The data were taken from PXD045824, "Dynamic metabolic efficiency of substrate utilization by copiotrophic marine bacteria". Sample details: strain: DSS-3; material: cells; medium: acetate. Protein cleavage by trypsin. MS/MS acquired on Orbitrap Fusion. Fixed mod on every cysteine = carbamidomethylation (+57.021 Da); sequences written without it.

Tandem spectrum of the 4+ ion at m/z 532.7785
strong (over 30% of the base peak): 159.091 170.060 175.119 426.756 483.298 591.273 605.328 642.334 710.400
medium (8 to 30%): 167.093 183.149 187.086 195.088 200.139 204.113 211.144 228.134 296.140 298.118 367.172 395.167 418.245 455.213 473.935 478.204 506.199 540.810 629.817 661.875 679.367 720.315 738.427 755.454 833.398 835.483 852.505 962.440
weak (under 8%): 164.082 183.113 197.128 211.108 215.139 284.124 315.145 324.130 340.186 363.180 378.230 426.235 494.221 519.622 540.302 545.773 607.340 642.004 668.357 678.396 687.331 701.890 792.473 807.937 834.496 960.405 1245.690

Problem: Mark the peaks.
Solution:
159.09	imm(W)
167.09	int(GH-CO)
175.12	y1
183.15	int(PI-CO)
195.09	int(GH)
197.13	int(PV)
211.14	int(PI)
298.12	b2-NH3
315.15	b2
324.13	int(EGH)
340.19	int(PIE)
378.23	y6(2+)
395.17	b7-NH3(2+)
418.25	y7-NH3(2+)
426.76	y7(2+)
455.21	int(PIED)
473.94	y12(3+)
483.30	y8(2+)
519.62	y13(3+)
540.81	y9(2+)
605.33	y10(2+)
661.88	y11(2+)
678.40	int(PPVIRD)
687.33	b12(2+)
701.89	y12-NH3(2+)
710.40	y12(2+)
738.43	y6-NH3
755.45	y6
834.50	y7-H2O
835.48	y7-NH3
852.51	y7

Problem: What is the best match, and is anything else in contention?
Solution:
* WQAEGHPIEDLPPVIRDR [99%]

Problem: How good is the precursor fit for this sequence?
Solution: The expected m/z is 532.7788, making the error -0.6 ppm.

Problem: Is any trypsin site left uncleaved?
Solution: Missed cleavage count: 1; located after R16.

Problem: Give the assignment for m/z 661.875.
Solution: m/z 661.875 represents y11(2+), namely the last 11 residues (IEDLPPVIRDR), charge 2+.

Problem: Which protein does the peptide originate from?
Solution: 3-mercaptopyruvate sulfurtransferase (SPO3719, Q5LM45, Ruegeria pomeroyi), residues 127 to 144.